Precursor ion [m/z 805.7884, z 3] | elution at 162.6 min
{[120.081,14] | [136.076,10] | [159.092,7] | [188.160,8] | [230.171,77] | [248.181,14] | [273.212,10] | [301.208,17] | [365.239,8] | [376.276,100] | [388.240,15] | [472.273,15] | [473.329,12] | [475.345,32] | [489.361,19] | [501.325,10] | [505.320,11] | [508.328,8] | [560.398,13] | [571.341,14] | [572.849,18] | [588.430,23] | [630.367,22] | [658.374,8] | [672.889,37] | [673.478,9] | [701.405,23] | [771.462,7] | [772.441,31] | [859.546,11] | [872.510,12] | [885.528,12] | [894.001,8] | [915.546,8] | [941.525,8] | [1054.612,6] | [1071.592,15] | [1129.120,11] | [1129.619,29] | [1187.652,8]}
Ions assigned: y1 (376.276), intact tag (230.171), y10^2 (672.889), b6 (772.441), b5 (701.405), b4 (630.367), y2 (489.361), y8^2 (572.849), b1 (301.208), b9 (1071.592), b2 (388.240), y3 (560.398), a3 (473.329), b7 (885.528), y6 (859.546), a1 (273.212), b3 (501.325), y4 (673.478), y7^2 (508.328)
Top candidate: (+229.16)-ASLEAAIADAEQ(+0.98)RGELAIK(+229.16)
ID confidence: 0.95
Other possibilities: nothing close
Mods: a TMT 6/10/11-plex tag on the N-terminus, deamidation on Q12 and a TMT 6/10/11-plex tag on K19; Formula: C99[13C]8H181N25[15N]2O35; Precursor mass error: +0.5 ppm; Intensity explained: 64%; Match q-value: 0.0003; Protein: Keratin, type II cytoskeletal 8 (KRT8, P05787); Location: 329-347; Species: Homo sapiens; Precursor neutral mass: 2414.343 Da; Residues whose order the peaks leave open: A8-D9, A10-E11, G14-E15

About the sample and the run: The biological source of the sample is Homo sapiens. Sample conditions: material: lung tissue; clinical group: never-smoker lung adenocarcinoma without EGFR or ALK alteration; extract: tryptic peptides, high-pH reversed-phase fraction, global proteome; fraction: 5. Digestion protease: trypsin. Fragmentation by HCD; spectra measured on Q Exactive.